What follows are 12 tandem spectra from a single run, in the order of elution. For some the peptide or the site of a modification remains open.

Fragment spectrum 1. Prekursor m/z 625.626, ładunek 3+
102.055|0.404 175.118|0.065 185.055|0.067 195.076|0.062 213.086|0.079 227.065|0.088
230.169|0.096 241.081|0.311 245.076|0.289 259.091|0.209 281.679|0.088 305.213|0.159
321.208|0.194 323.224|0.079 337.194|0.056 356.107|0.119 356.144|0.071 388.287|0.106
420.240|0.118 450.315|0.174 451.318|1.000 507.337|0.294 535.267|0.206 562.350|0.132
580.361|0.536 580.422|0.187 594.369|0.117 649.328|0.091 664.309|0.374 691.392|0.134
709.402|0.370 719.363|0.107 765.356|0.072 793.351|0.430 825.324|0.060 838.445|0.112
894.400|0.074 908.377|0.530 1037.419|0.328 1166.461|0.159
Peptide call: (+304.21)-DDEEDEEEEK(+304.21) (prob. 99%)
PTMs: a TMTpro tag on the N-terminus and a TMTpro tag on K10
Matched intensity: 74%
Peptide ends: one end was not made by the enzyme
Residues the ladder does not order: none
Fragment assignments:
102.055|0.404(imm. E) 175.118|0.065(unassigned) 185.055|0.067(unassigned) 195.076|0.062(unassigned) 213.086|0.079(unassigned) 227.065|0.088(int(DE-H2O))
230.169|0.096(unassigned) 241.081|0.311(int(EE-H2O)) 245.076|0.289(int(DE)) 259.091|0.209(int(EE)) 281.679|0.088(y2-H2O²⁺) 305.213|0.159(cleaved tag)
321.208|0.194(unassigned) 323.224|0.079(unassigned) 337.194|0.056(unassigned) 356.107|0.119(unassigned) 356.144|0.071(unassigned) 388.287|0.106(unassigned)
420.240|0.118(b1) 450.315|0.174(unassigned) 451.318|1.000(y1) 507.337|0.294(unassigned) 535.267|0.206(b2) 562.350|0.132(y2-H2O)
580.361|0.536(y2) 580.422|0.187(unassigned) 594.369|0.117(unassigned) 649.328|0.091(unassigned) 664.309|0.374(b3) 691.392|0.134(y3-H2O)
709.402|0.370(y3) 719.363|0.107(unassigned) 765.356|0.072(a4) 793.351|0.430(b4) 825.324|0.060(unassigned) 838.445|0.112(y4)
894.400|0.074(unassigned) 908.377|0.530(b5) 1037.419|0.328(b6) 1166.461|0.159(b7)

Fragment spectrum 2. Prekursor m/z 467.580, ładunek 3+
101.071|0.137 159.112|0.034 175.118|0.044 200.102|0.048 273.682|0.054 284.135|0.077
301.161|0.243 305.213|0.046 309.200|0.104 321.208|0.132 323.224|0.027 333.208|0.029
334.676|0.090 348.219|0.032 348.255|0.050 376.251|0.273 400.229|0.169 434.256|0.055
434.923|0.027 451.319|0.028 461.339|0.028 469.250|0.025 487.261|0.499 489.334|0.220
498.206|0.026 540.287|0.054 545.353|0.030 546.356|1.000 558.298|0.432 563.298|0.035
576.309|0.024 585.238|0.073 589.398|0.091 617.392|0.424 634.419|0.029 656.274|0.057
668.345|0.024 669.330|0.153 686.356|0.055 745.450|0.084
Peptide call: (+304.21)-ALGAQASVGS(+79.97)R (prob. 98%)
PTMs: a TMTpro tag on the N-terminus and phosphorylation on S10
Matched intensity: 80%
Residues the ladder does not order: V8-S10
Fragment assignments:
101.071|0.137(imm. Q) 159.112|0.034(unassigned) 175.118|0.044(y1) 200.102|0.048(int(AQ)) 273.682|0.054(unassigned) 284.135|0.077(unassigned)
301.161|0.243(y3-H3PO4) 305.213|0.046(cleaved tag) 309.200|0.104(unassigned) 321.208|0.132(unassigned) 323.224|0.027(unassigned) 333.208|0.029(unassigned)
334.676|0.090(unassigned) 348.219|0.032(unassigned) 348.255|0.050(a1) 376.251|0.273(b1) 400.229|0.169(y4-H3PO4) 434.256|0.055(unassigned)
434.923|0.027(parent-H3PO4³⁺) 451.319|0.028(unassigned) 461.339|0.028(a2) 469.250|0.025(unassigned) 487.261|0.499(y5-H3PO4) 489.334|0.220(b2)
498.206|0.026(y4) 540.287|0.054(unassigned) 545.353|0.030(unassigned) 546.356|1.000(b3) 558.298|0.432(y6-H3PO4) 563.298|0.035(unassigned)
576.309|0.024(unassigned) 585.238|0.073(y5) 589.398|0.091(a4) 617.392|0.424(b4) 634.419|0.029(unassigned) 656.274|0.057(y6)
668.345|0.024(unassigned) 669.330|0.153(unassigned) 686.356|0.055(y7-H3PO4) 745.450|0.084(b5)

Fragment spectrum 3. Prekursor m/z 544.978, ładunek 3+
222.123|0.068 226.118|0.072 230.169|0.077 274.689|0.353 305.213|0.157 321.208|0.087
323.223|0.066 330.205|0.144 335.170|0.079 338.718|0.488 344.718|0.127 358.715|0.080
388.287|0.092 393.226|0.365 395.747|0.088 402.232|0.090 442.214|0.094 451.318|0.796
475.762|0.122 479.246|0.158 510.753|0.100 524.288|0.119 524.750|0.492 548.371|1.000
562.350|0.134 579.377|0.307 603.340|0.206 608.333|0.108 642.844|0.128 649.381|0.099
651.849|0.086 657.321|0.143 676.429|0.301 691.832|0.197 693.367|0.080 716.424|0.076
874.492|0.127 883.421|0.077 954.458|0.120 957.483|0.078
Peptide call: not identified

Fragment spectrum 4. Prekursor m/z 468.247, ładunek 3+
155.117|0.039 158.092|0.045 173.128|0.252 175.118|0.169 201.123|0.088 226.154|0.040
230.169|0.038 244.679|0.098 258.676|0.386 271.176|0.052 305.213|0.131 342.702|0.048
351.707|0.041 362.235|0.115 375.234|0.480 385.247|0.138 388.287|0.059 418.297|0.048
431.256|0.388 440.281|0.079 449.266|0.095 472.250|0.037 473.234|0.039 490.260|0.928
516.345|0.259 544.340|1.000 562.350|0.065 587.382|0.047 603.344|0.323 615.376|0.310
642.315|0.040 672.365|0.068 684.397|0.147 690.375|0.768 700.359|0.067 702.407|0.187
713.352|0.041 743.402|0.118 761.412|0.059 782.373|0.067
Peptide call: (+304.21)-GS(+79.97)LASLDSLR (prob. 99%)
PTMs: a TMTpro tag on the N-terminus and phosphorylation on S2
Matched intensity: 77%
Residues the ladder does not order: S2-L3, S8-L9
Fragment assignments:
155.117|0.039(unassigned) 158.092|0.045(y1-NH3) 173.128|0.252(int(SL-CO)) 175.118|0.169(y1) 201.123|0.088(int(SL)) 226.154|0.040(unassigned)
230.169|0.038(unassigned) 244.679|0.098(unassigned) 258.676|0.386(unassigned) 271.176|0.052(y2-NH3) 305.213|0.131(cleaved tag) 342.702|0.048(unassigned)
351.707|0.041(unassigned) 362.235|0.115(b1) 375.234|0.480(y3) 385.247|0.138(unassigned) 388.287|0.059(unassigned) 418.297|0.048(unassigned)
431.256|0.388(b2-H3PO4) 440.281|0.079(unassigned) 449.266|0.095(unassigned) 472.250|0.037(y4-H2O) 473.234|0.039(y4-NH3) 490.260|0.928(y4)
516.345|0.259(unassigned) 544.340|1.000(b3-H3PO4) 562.350|0.065(unassigned) 587.382|0.047(unassigned) 603.344|0.323(y5) 615.376|0.310(b4-H3PO4)
642.315|0.040(b3) 672.365|0.068(y6-H2O) 684.397|0.147(unassigned) 690.375|0.768(y6) 700.359|0.067(unassigned) 702.407|0.187(b5-H3PO4)
713.352|0.041(b4) 743.402|0.118(y7-H2O) 761.412|0.059(y7) 782.373|0.067(b5-H2O)

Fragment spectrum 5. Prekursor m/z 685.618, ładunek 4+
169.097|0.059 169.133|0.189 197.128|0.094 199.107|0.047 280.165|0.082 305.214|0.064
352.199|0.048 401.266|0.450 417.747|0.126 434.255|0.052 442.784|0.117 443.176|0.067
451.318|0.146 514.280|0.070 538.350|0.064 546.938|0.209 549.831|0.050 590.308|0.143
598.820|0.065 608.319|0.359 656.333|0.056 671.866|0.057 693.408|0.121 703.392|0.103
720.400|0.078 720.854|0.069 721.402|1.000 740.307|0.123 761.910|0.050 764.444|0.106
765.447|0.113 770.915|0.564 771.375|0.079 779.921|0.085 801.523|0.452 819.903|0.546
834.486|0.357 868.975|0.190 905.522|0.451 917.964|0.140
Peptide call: (+304.21)-ESSIIAPVPTEDVDT(+79.97)PPRK(+304.21) (prob. 98%)
PTMs: a TMTpro tag on the N-terminus, phosphorylation on T15 and a TMTpro tag on K19
Matched intensity: 87%
Residues the ladder does not order: P7-V8, V13-T15, P16-R18
Fragment assignments:
169.097|0.059(int(AP)) 169.133|0.189(int(PV-CO)) 197.128|0.094(int(PV)) 199.107|0.047(int(PT)) 280.165|0.082(unassigned) 305.214|0.064(cleaved tag)
352.199|0.048(unassigned) 401.266|0.450(y4²⁺) 417.747|0.126(unassigned) 434.255|0.052(b1) 442.784|0.117(y5-H3PO4²⁺) 443.176|0.067(int(PTED))
451.318|0.146(y1) 514.280|0.070(unassigned) 538.350|0.064(unassigned) 546.938|0.209(y11³⁺) 549.831|0.050(y7-H3PO4²⁺) 590.308|0.143(b3-H2O)
598.820|0.065(y7²⁺) 608.319|0.359(b3) 656.333|0.056(y8²⁺) 671.866|0.057(y9-H3PO4²⁺) 693.408|0.121(a4) 703.392|0.103(b4-H2O)
720.400|0.078(unassigned) 720.854|0.069(y9²⁺) 721.402|1.000(b4) 740.307|0.123(unassigned) 761.910|0.050(unassigned) 764.444|0.106(unassigned)
765.447|0.113(unassigned) 770.915|0.564(y11-H3PO4²⁺) 771.375|0.079(y10²⁺) 779.921|0.085(unassigned) 801.523|0.452(y4) 819.903|0.546(y11²⁺)
834.486|0.357(b5) 868.975|0.190(y13-H3PO4²⁺) 905.522|0.451(b6) 917.964|0.140(y13²⁺)

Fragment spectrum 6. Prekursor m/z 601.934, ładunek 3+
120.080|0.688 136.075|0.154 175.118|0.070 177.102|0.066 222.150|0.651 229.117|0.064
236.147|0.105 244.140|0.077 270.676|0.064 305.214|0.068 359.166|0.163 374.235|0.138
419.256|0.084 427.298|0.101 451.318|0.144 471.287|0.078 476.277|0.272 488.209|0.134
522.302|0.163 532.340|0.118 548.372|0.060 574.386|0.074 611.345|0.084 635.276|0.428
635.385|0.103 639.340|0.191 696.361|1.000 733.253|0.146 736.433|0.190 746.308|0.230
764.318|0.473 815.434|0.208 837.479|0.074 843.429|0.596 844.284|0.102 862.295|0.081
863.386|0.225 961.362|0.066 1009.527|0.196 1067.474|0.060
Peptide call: (+304.21)-NGYGFVEFEDS(+79.97)R (prob. 98%)
PTMs: a TMTpro tag on the N-terminus and phosphorylation on S11
Matched intensity: 68%
Residues the ladder does not order: F8-S11
Fragment assignments:
120.080|0.688(imm. F) 136.075|0.154(imm. Y) 175.118|0.070(y1) 177.102|0.066(unassigned) 222.150|0.651(unassigned) 229.117|0.064(int(VE))
236.147|0.105(unassigned) 244.140|0.077(y2-H3PO4) 270.676|0.064(unassigned) 305.214|0.068(cleaved tag) 359.166|0.163(y3-H3PO4) 374.235|0.138(unassigned)
419.256|0.084(b1) 427.298|0.101(unassigned) 451.318|0.144(unassigned) 471.287|0.078(unassigned) 476.277|0.272(b2) 488.209|0.134(y4-H3PO4)
522.302|0.163(unassigned) 532.340|0.118(unassigned) 548.372|0.060(unassigned) 574.386|0.074(unassigned) 611.345|0.084(a3) 635.276|0.428(y5-H3PO4)
635.385|0.103(unassigned) 639.340|0.191(b3) 696.361|1.000(b4) 733.253|0.146(y5) 736.433|0.190(unassigned) 746.308|0.230(unassigned)
764.318|0.473(y6-H3PO4) 815.434|0.208(a5) 837.479|0.074(unassigned) 843.429|0.596(b5) 844.284|0.102(y6-H2O) 862.295|0.081(y6)
863.386|0.225(y7-H3PO4) 961.362|0.066(y7) 1009.527|0.196(unassigned) 1067.474|0.060(y9-H3PO4)

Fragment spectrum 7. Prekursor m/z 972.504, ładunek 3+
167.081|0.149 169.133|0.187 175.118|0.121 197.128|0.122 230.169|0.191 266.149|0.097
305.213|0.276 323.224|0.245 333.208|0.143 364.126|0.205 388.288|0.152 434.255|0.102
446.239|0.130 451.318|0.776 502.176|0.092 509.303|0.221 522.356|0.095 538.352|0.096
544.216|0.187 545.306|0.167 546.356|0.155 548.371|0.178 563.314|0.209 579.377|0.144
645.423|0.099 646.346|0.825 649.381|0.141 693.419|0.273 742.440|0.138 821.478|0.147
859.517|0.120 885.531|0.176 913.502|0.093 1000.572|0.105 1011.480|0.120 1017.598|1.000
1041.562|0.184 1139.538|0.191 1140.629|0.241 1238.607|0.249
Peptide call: (+304.21)-NSGT(+79.97)PGLQVPVS(+79.97)PTVPVQNQK(+304.21) (prob. 80%) / (+304.21)-NS(+79.97)GTPGLQVPVS(+79.97)PTVPVQNQK(+304.21) (prob. 10%) / (+304.21)-NSGT(+79.97)PGLQVPVSPT(+79.97)VPVQNQK(+304.21) (prob. 10%)
These differ only in where the modification sits.
Fragment assignments (top candidate):
167.081|0.149(unassigned) 169.133|0.187(int(VP-CO)) 175.118|0.121(unassigned) 197.128|0.122(int(VP)) 230.169|0.191(unassigned) 266.149|0.097(unassigned)
305.213|0.276(cleaved tag) 323.224|0.245(unassigned) 333.208|0.143(unassigned) 364.126|0.205(int(PVS(+79.97))) 388.288|0.152(unassigned) 434.255|0.102(unassigned)
446.239|0.130(unassigned) 451.318|0.776(y1) 502.176|0.092(unassigned) 509.303|0.221(y6²⁺) 522.356|0.095(unassigned) 538.352|0.096(unassigned)
544.216|0.187(unassigned) 545.306|0.167(unassigned) 546.356|0.155(unassigned) 548.371|0.178(unassigned) 563.314|0.209(b3) 579.377|0.144(y2)
645.423|0.099(unassigned) 646.346|0.825(b4-H3PO4) 649.381|0.141(unassigned) 693.419|0.273(y3) 742.440|0.138(unassigned) 821.478|0.147(y4)
859.517|0.120(unassigned) 885.531|0.176(unassigned) 913.502|0.093(b7-H3PO4) 1000.572|0.105(y6-NH3) 1011.480|0.120(b7) 1017.598|1.000(y6)
1041.562|0.184(b8-H3PO4) 1139.538|0.191(b8) 1140.629|0.241(b9-H3PO4) 1238.607|0.249(b9)

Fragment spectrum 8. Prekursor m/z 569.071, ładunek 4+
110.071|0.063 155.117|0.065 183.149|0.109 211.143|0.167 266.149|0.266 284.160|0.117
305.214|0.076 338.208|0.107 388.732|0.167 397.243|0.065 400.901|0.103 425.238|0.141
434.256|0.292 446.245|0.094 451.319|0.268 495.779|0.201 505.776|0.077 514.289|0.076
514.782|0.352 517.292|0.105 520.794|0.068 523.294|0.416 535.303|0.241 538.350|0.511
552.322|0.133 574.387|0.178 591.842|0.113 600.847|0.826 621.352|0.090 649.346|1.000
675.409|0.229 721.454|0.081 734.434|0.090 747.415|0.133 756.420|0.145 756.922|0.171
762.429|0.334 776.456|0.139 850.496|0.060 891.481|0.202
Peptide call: (+304.21)-ETNLES(-18.01)LPLVDTHSK(+304.21) (prob. 80%) / (+304.21)-ETNLE(-18.01)SLPLVDTHSK(+304.21) (prob. 5%)
These differ only in where the modification sits.
Fragment assignments (top candidate):
110.071|0.063(imm. H) 155.117|0.065(unassigned) 183.149|0.109(int(LP-CO)) 211.143|0.167(int(LP)) 266.149|0.266(unassigned) 284.160|0.117(unassigned)
305.214|0.076(cleaved tag) 338.208|0.107(y3²⁺) 388.732|0.167(y4²⁺) 397.243|0.065(unassigned) 400.901|0.103(y8³⁺) 425.238|0.141(int(LES(-18.01)L))
434.256|0.292(b1) 446.245|0.094(y5²⁺) 451.319|0.268(y1) 495.779|0.201(y6²⁺) 505.776|0.077(unassigned) 514.289|0.076(unassigned)
514.782|0.352(unassigned) 517.292|0.105(b2-H2O) 520.794|0.068(unassigned) 523.294|0.416(unassigned) 535.303|0.241(b2) 538.350|0.511(y2)
552.322|0.133(y7²⁺) 574.387|0.178(unassigned) 591.842|0.113(y8-H2O²⁺) 600.847|0.826(y8²⁺) 621.352|0.090(a3) 649.346|1.000(b3)
675.409|0.229(y3) 721.454|0.081(unassigned) 734.434|0.090(a4) 747.415|0.133(y11-H2O²⁺) 756.420|0.145(y11²⁺) 756.922|0.171(y11²⁺ iso1)
762.429|0.334(b4) 776.456|0.139(y4) 850.496|0.060(unassigned) 891.481|0.202(unassigned)

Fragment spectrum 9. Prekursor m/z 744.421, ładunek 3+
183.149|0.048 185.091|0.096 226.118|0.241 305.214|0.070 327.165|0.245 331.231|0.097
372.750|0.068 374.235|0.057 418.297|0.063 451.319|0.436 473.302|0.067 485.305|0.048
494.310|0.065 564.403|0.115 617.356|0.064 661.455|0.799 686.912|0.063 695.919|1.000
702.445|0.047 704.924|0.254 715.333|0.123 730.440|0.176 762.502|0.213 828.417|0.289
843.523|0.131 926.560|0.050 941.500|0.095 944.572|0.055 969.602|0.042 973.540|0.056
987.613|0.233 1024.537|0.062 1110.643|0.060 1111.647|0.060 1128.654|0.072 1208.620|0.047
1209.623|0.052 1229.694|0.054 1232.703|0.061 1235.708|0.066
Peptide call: (+304.21)-S(+79.97)VSGLLTTTPQTPIK(+304.21) (prob. 80%) / (+304.21)-SVS(+79.97)GLLTTTPQTPIK(+304.21) (prob. 20%)
These differ only in where the modification sits.
Fragment assignments (top candidate):
183.149|0.048(unassigned) 185.091|0.096(unassigned) 226.118|0.241(int(PQ)) 305.214|0.070(cleaved tag) 327.165|0.245(int(TPQ)) 331.231|0.097(y3²⁺)
372.750|0.068(y4-H2O²⁺) 374.235|0.057(unassigned) 418.297|0.063(unassigned) 451.319|0.436(y1) 473.302|0.067(b2-H3PO4) 485.305|0.048(y6-H2O²⁺)
494.310|0.065(y6²⁺) 564.403|0.115(y2) 617.356|0.064(b4-H3PO4) 661.455|0.799(y3) 686.912|0.063(unassigned) 695.919|1.000(unassigned)
702.445|0.047(unassigned) 704.924|0.254(unassigned) 715.333|0.123(b4) 730.440|0.176(b5-H3PO4) 762.502|0.213(y4) 828.417|0.289(b5)
843.523|0.131(b6-H3PO4) 926.560|0.050(unassigned) 941.500|0.095(b6) 944.572|0.055(b7-H3PO4) 969.602|0.042(y6-H2O) 973.540|0.056(unassigned)
987.613|0.233(y6) 1024.537|0.062(b7-H2O) 1110.643|0.060(unassigned) 1111.647|0.060(unassigned) 1128.654|0.072(unassigned) 1208.620|0.047(unassigned)
1209.623|0.052(unassigned) 1229.694|0.054(unassigned) 1232.703|0.061(unassigned) 1235.708|0.066(unassigned)

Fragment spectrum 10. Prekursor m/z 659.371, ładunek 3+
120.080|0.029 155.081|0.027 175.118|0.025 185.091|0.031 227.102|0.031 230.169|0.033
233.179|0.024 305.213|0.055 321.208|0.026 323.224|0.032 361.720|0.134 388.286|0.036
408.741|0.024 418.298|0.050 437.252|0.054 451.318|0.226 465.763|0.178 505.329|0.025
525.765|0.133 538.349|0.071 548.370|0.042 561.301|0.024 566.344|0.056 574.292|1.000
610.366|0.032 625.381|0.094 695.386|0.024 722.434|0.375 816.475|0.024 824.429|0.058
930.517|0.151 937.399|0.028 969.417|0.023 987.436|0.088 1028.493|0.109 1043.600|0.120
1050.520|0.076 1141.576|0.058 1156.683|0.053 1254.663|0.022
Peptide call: (+304.21)-LSLS(+79.97)EGGLIPSSK(+304.21) (prob. 95%)
PTMs: a TMTpro tag on the N-terminus, phosphorylation on S4 and a TMTpro tag on K13
Matched intensity: 43%
Residues the ladder does not order: L3-G7
Fragment assignments:
120.080|0.029(unassigned) 155.081|0.027(unassigned) 175.118|0.025(unassigned) 185.091|0.031(int(PS)) 227.102|0.031(unassigned) 230.169|0.033(unassigned)
233.179|0.024(unassigned) 305.213|0.055(cleaved tag) 321.208|0.026(unassigned) 323.224|0.032(unassigned) 361.720|0.134(y4²⁺) 388.286|0.036(unassigned)
408.741|0.024(unassigned) 418.298|0.050(b1) 437.252|0.054(unassigned) 451.318|0.226(y1) 465.763|0.178(unassigned) 505.329|0.025(b2)
525.765|0.133(unassigned) 538.349|0.071(y2) 548.370|0.042(unassigned) 561.301|0.024(unassigned) 566.344|0.056(unassigned) 574.292|1.000(unassigned)
610.366|0.032(unassigned) 625.381|0.094(y3) 695.386|0.024(unassigned) 722.434|0.375(y4) 816.475|0.024(b5-H3PO4) 824.429|0.058(unassigned)
930.517|0.151(b7-H3PO4) 937.399|0.028(unassigned) 969.417|0.023(unassigned) 987.436|0.088(unassigned) 1028.493|0.109(b7) 1043.600|0.120(b8-H3PO4)
1050.520|0.076(unassigned) 1141.576|0.058(b8) 1156.683|0.053(b9-H3PO4) 1254.663|0.022(b9)

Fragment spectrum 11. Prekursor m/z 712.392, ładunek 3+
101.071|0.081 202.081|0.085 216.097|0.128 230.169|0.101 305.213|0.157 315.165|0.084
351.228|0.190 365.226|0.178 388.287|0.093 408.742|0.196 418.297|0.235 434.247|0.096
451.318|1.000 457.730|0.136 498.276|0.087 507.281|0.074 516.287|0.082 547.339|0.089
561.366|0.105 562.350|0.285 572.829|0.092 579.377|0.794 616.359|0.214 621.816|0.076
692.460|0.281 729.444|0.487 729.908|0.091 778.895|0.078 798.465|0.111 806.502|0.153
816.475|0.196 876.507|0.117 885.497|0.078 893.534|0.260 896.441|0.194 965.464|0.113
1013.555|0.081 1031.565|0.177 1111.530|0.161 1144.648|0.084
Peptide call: (+304.21)-IES(+79.97)LSSQLSNLQK(+304.21) (prob. 99%)
PTMs: a TMTpro tag on the N-terminus, phosphorylation on S3 and a TMTpro tag on K13
Matched intensity: 73%
Residues the ladder does not order: S3-L8
Fragment assignments:
101.071|0.081(imm. Q) 202.081|0.085(int(SN)) 216.097|0.128(int(SQ)) 230.169|0.101(unassigned) 305.213|0.157(cleaved tag) 315.165|0.084(int(LSN))
351.228|0.190(unassigned) 365.226|0.178(unassigned) 388.287|0.093(unassigned) 408.742|0.196(unassigned) 418.297|0.235(b1) 434.247|0.096(unassigned)
451.318|1.000(y1) 457.730|0.136(unassigned) 498.276|0.087(unassigned) 507.281|0.074(unassigned) 516.287|0.082(unassigned) 547.339|0.089(b2)
561.366|0.105(y2-H2O) 562.350|0.285(y2-NH3) 572.829|0.092(unassigned) 579.377|0.794(y2) 616.359|0.214(b3-H3PO4) 621.816|0.076(unassigned)
692.460|0.281(y3) 729.444|0.487(b4-H3PO4) 729.908|0.091(unassigned) 778.895|0.078(unassigned) 798.465|0.111(unassigned) 806.502|0.153(y4)
816.475|0.196(b5-H3PO4) 876.507|0.117(y5-NH3) 885.497|0.078(unassigned) 893.534|0.260(y5) 896.441|0.194(b5-H2O) 965.464|0.113(unassigned)
1013.555|0.081(unassigned) 1031.565|0.177(b7-H3PO4) 1111.530|0.161(b7-H2O) 1144.648|0.084(b8-H3PO4)

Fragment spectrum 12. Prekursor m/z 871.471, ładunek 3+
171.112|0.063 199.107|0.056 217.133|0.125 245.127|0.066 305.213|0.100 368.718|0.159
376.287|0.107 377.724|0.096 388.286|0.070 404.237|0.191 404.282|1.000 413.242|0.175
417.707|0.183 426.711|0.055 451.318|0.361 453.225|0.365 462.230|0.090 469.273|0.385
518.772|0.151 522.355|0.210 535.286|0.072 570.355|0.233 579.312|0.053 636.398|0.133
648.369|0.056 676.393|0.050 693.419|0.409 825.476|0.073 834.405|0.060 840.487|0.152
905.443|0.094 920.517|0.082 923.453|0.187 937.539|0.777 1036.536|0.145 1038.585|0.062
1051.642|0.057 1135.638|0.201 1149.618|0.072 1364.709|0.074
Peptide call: (+304.21)-VPS(+79.97)PSALLVDNPTPFGNAK(+304.21) (prob. 98%)
PTMs: a TMTpro tag on the N-terminus, phosphorylation on S3 and a TMTpro tag on K19
Matched intensity: 76%
Residues the ladder does not order: P2-A6, D10-N11
Fragment assignments:
171.112|0.063(int(PT-CO)) 199.107|0.056(int(PT)) 217.133|0.125(int(PF-CO)) 245.127|0.066(int(PF)) 305.213|0.100(cleaved tag) 368.718|0.159(unassigned)
376.287|0.107(a1) 377.724|0.096(unassigned) 388.286|0.070(unassigned) 404.237|0.191(unassigned) 404.282|1.000(b1) 413.242|0.175(unassigned)
417.707|0.183(unassigned) 426.711|0.055(unassigned) 451.318|0.361(y1) 453.225|0.365(unassigned) 462.230|0.090(unassigned) 469.273|0.385(y6²⁺)
518.772|0.151(unassigned) 522.355|0.210(y2) 535.286|0.072(unassigned) 570.355|0.233(b3-H3PO4) 579.312|0.053(unassigned) 636.398|0.133(y3)
648.369|0.056(unassigned) 676.393|0.050(y4-NH3) 693.419|0.409(y4) 825.476|0.073(b6-H3PO4) 834.405|0.060(b5-H2O) 840.487|0.152(y5)
905.443|0.094(b6-H2O) 920.517|0.082(y6-NH3) 923.453|0.187(b6) 937.539|0.777(y6) 1036.536|0.145(b7) 1038.585|0.062(y7)
1051.642|0.057(b8-H3PO4) 1135.638|0.201(y8) 1149.618|0.072(b8) 1364.709|0.074(y10)

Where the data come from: Recorded for this sample: fraction: 1. Digestion was done with trypsin. MS/MS fragmentation: HCD.